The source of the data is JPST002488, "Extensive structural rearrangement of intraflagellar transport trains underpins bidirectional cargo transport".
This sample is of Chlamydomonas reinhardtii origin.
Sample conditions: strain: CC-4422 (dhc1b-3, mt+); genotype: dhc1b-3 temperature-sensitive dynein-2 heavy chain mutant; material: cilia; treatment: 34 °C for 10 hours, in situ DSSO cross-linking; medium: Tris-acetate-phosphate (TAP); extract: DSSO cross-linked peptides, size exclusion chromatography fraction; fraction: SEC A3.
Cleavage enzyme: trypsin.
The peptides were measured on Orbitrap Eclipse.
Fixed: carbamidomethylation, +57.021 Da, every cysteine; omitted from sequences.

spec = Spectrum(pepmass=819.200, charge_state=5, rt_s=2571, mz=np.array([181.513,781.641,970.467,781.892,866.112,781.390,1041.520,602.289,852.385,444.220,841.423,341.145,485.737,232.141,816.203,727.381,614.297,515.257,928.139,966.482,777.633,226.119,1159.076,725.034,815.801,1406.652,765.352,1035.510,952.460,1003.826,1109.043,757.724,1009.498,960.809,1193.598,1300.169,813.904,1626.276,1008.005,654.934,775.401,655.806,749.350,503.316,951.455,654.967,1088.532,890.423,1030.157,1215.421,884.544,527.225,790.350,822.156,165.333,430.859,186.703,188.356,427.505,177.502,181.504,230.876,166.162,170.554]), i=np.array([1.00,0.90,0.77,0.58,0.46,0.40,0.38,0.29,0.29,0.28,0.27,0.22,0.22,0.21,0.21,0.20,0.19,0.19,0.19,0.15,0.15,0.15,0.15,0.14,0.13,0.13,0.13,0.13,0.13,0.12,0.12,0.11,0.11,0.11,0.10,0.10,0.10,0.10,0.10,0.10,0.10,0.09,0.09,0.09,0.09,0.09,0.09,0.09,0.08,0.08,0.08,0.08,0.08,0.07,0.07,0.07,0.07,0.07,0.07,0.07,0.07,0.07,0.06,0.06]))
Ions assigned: 232.141 y2, 444.220 y4, 515.257 y5, 602.289 y6, 765.352 y7, 852.385 y8, 951.455 y9, 1406.652 y14, 1193.598 y23²⁺, 866.112 y25³⁺, 928.139 y26³⁺, 966.482 y27³⁺, 1041.520 y29³⁺, 614.297 b6, 727.381 b7, 841.423 b8, 970.467 b9, 485.737 b9²⁺, 655.806 b12²⁺, 952.460 b9-H2O, 815.801 prec-NH3⁵⁺, 226.119 int. PQ, 341.145 int. NEP, 527.225 int. PQDW
Top candidate: KPAADMLNEPQDWPLAVMALTQHKGPVSDVSYSAPDGR 0.90
PTMs: none
Chemical formula: C179H279N49O57S2
Monoisotopic mass: 4090.9881 Da
Backbone bonds with an ion: 16 of 37
From protein: Nephrocystin 3-like N-terminal domain-containing protein (CHLRE_10g465650v5, A0A2K3DC79)
Residues: 1513-1550
Taxon: Chlamydomonas reinhardtii
Residues the ladder does not order: K1-M6, P10-Q11, P14-L15, A16-K24, G25-D29, P35-D36, G37-R38